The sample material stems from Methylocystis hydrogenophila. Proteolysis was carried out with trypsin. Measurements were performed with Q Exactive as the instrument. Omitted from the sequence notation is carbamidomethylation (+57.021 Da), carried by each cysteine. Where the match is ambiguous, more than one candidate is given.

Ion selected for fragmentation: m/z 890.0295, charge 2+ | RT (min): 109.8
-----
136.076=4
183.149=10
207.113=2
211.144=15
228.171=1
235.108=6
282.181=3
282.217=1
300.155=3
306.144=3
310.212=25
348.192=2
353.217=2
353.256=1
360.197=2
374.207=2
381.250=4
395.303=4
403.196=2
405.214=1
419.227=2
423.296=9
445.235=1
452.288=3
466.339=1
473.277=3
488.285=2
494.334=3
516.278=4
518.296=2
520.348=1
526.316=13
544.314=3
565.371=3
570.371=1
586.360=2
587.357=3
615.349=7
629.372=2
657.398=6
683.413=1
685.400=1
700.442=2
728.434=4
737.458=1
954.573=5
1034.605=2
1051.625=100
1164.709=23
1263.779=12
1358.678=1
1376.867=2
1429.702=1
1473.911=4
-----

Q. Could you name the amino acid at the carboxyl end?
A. Arginine, i.e. R.

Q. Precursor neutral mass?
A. Result 1778.044 Da; calc: (m/z − 1.00728) × 2.

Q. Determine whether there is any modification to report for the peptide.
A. No reportable modification.

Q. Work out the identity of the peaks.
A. 360.20 is y4, 473.28 is y5 +L, 586.36 is y6 +I, 657.40 is y7 +A, 954.57 is y10 +PTV, 1051.63 is y11 +P, 526.32 is y11++, 1164.71 is y12 +L, 1263.78 is y13 +V, 1376.87 is y14 +I, 1473.91 is y15 +P, 737.46 is y15++, 235.11 is b2 +YA, 306.14 is b3 +A, 403.20 is b4 +P, 516.28 is b5 +I, 615.35 is b6 +V, 728.43 is b7 +L, 1034.61 is y11-NH3, 207.11 is a2, 488.29 is a5, 587.36 is a6, 700.44 is a7, 183.15 is int(PI-CO), 211.14 is int(PI), 282.18 is int(API), 310.21 is int(PIV), 353.22 is int(AAPI), 381.25 is int(APIV), 423.30 is int(PIVL), 520.35 is int(PIVLP), 136.08 is Y immonium

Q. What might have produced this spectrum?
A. YAAPIVLPPTVAILGAGR
Conf.: 99%

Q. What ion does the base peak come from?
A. The peak at m/z 1051.625 comes from y11, that is, the last 11 residues (PPTVAILGAGR), charge 1+.

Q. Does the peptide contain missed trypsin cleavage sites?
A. The peptide contains none.

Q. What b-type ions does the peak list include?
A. b2, b3, b4, b5, b6 and b7.